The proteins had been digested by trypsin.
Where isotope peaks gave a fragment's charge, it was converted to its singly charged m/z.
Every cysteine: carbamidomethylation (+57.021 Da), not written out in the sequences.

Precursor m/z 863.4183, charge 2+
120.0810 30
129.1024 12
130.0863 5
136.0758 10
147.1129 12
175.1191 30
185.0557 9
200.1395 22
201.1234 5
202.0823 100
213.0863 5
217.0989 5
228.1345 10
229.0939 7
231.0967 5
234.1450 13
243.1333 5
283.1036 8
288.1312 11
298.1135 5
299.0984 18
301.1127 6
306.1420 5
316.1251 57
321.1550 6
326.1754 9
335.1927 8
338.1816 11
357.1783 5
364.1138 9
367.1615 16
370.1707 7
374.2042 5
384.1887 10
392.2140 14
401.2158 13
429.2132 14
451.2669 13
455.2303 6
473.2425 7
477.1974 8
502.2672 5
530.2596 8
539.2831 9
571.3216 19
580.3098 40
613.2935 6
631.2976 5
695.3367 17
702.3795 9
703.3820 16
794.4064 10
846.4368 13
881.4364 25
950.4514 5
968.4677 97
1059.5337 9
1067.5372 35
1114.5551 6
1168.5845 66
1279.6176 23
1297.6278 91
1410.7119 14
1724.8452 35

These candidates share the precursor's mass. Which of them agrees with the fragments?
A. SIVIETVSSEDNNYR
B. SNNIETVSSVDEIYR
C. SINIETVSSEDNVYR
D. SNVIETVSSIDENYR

B. Match counts for b and y ions: 3 for A, 15 for B, 3 for C and 3 for D.

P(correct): 0.99
Annotation: Y immonium (136.0758) | y1 (175.1191) | b2-NH3 (185.0557) | int. NI-CO (200.1395) | int. TV (201.1234) | b2 (202.0823) | int. ET-H2O (213.0863) | int. NI (228.1345) | int. NN (229.0939) | int. ET (231.0967) | int. IE (243.1333) | a3 (288.1312) | b3-H2O (298.1135) | b3-NH3 (299.0984) | b3 (316.1251) | y2-NH3 (321.1550) | y2 (338.1816) | int. NIE (357.1783) | a4 (401.2158) | b4 (429.2132) | y3 (451.2669) | y4 (580.3098) | y5 (695.3367) | y6 (794.4064) | y7 (881.4364) | y8-H2O (950.4514) | y8 (968.4677) | y9 (1067.5372) | y10 (1168.5845) | y11-H2O (1279.6176) | y11 (1297.6278) | y12 (1410.7119)